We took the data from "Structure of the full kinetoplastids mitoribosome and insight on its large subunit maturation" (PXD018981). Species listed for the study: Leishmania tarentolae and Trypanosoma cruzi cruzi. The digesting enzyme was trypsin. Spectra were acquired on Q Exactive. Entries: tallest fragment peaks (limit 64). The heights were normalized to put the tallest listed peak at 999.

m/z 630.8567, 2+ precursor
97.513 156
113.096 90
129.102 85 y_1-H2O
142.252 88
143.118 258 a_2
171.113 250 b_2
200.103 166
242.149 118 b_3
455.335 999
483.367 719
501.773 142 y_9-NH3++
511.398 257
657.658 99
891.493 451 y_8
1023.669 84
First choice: AVAQPSNPHVLK
Confidence: 90%
PTMs: none
Molecular formula: C56H93N17O16
Mass error: +0.2 ppm
Bonds covered: 3 of 11
Measured neutral mass: 1259.699 Da